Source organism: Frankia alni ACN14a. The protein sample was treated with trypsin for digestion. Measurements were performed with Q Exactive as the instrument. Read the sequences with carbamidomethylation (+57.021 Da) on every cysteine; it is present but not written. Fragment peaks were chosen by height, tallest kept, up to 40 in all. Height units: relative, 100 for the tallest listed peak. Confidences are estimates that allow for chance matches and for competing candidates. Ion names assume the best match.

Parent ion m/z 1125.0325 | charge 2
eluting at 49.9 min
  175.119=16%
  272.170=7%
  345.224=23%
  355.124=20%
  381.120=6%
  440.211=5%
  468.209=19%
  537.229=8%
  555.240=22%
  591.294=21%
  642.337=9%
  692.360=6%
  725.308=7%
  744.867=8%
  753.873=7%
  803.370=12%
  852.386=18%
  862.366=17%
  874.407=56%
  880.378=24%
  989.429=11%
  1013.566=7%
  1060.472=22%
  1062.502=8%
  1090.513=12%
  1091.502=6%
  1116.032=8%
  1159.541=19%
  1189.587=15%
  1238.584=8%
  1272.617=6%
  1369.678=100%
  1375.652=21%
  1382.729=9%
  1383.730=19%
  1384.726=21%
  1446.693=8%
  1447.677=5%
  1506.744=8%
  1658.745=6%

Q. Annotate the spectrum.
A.
ion	m/z
y1	175.119
y3	345.224
y5	591.294
y7	803.370
y8	874.407
y9	989.429
y10	1060.472
y11	1159.541
y12	1272.617
y13	1369.678
y14	1506.744
y14^2	753.873
b3	355.124
b4	468.209
b5	555.240
b8	880.378
b10	1090.513
b11	1189.587
b13	1375.652
b14	1446.693
b16	1658.745
y14-H2O^2	744.867
b5-H2O	537.229
b7-H2O	725.308
b8-H2O	862.366
a4	440.211
a8	852.386
parent-H2O^2	1116.032

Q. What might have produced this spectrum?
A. [Gln->pyro-Glu]-QDQLSSTHPIVADAPDMDAVR - very high

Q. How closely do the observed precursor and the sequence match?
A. With a calculated m/z of 1125.0288, the error comes to +3.3 ppm.

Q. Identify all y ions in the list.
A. y1, y3, y5, y7, y8, y9, y10, y11, y12, y13 and y14.